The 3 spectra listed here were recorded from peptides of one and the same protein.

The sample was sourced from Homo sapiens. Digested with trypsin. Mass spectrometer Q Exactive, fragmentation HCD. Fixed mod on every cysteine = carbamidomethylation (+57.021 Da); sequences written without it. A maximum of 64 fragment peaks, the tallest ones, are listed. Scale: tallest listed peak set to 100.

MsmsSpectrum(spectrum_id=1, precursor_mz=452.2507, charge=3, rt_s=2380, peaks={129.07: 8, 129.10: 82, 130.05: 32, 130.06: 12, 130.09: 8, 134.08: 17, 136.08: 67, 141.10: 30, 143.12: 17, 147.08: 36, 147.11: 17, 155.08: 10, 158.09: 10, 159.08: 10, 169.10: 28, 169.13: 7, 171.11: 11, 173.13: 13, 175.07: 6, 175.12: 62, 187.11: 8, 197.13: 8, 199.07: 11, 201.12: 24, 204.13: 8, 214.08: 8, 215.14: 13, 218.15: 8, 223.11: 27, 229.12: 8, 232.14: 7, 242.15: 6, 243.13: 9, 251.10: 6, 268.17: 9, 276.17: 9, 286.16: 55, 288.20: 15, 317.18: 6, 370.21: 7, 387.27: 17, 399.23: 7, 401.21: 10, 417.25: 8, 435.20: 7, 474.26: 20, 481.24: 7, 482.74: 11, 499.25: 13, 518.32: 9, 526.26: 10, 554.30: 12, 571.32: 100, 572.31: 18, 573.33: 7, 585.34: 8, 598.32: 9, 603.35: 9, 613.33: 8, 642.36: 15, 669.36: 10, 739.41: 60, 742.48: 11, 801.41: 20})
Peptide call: SSGLATVPAPGLER (prob. 0.99)
Marked peaks: 147.08 = a2, 158.09 = y1-NH3, 175.07 = b2, 175.12 = y1, 214.08 = b3-H2O, 242.15 = int GLA, 268.17 = int VPA, 286.16 = y5(2+), 370.21 = y7(2+), 417.25 = y3, 499.25 = b6-H2O, 554.30 = y5-NH3, 571.32 = y5, 598.32 = b7-H2O, 642.36 = y6, 739.41 = y7

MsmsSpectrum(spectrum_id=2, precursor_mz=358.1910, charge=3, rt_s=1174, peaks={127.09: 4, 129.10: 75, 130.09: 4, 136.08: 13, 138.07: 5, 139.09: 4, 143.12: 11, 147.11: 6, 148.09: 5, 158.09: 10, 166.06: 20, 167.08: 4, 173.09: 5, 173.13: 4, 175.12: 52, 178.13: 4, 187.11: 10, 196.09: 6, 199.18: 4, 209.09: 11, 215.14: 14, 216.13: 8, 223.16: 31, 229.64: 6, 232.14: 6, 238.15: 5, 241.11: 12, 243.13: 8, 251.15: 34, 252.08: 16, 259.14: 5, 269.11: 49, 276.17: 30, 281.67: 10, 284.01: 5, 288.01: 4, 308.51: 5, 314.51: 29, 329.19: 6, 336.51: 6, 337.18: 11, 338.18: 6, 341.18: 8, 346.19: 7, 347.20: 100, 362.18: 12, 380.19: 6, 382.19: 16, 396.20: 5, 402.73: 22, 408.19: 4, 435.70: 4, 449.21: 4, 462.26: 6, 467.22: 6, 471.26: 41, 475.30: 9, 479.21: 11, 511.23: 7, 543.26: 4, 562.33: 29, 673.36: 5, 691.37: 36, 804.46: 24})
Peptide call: MHLESKATR (prob. 0.99)
Marked peaks: 158.09 = y1-NH3, 173.09 = int AT, 175.12 = y1, 215.14 = int LE-CO, 216.13 = int SK, 223.16 = int HL-CO, 229.64 = y4-NH3(2+), 238.15 = y4(2+), 241.11 = a2, 243.13 = int LE, 251.15 = int HL, 259.14 = y2-NH3, 269.11 = b2, 276.17 = y2, 281.67 = y5(2+), 314.51 = y8(3+), 329.19 = y3-H2O, 337.18 = y6-H2O(2+), 346.19 = y6(2+), 347.20 = y3, 362.18 = int HLE-H2O, 380.19 = int HLE, 382.19 = b3, 402.73 = y7(2+), 462.26 = y8-H2O(2+), 467.22 = int HLES, 471.26 = y8(2+), 475.30 = y4, 511.23 = b4, 562.33 = y5, 673.36 = y6-H2O, 691.37 = y6, 804.46 = y7

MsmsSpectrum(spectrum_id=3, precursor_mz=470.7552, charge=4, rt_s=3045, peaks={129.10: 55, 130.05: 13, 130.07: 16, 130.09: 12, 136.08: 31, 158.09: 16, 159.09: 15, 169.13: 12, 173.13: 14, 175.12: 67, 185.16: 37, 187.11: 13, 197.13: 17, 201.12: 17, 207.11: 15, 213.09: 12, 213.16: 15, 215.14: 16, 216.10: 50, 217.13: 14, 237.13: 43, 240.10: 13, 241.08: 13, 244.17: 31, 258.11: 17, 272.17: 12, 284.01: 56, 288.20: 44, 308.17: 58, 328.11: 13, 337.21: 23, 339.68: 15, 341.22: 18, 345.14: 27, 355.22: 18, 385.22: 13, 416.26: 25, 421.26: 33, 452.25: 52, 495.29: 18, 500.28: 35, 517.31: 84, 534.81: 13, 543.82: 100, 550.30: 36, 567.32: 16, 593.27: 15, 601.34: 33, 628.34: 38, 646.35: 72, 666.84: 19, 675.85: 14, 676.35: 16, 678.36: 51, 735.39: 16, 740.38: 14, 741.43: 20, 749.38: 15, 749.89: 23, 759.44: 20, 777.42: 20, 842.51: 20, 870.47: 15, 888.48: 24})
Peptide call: VHALEQVSQELETQLR (prob. 0.99)
Marked peaks: 158.09 = y1-NH3, 175.12 = y1, 187.11 = int VS, 216.10 = int SQ, 237.13 = b2, 240.10 = int EQ-H2O, 258.11 = int EQ, 288.20 = y2, 308.17 = b3, 339.68 = b6(2+), 345.14 = int SQE, 416.26 = y3, 421.26 = b4, 500.28 = y4-NH3, 517.31 = y4, 550.30 = b5, 628.34 = y5-H2O, 646.35 = y5, 678.36 = b6, 759.44 = y6, 777.42 = b7, 870.47 = y7-H2O, 888.48 = y7

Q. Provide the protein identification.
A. Phakinin (BFSP2, Q13515).

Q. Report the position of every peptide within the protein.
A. SSGLATVPAPGLER (90-103), VHALEQVSQELETQLR (122-137), MHLESKATR (138-146).

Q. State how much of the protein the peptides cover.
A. 39 of its 415 residues (9%).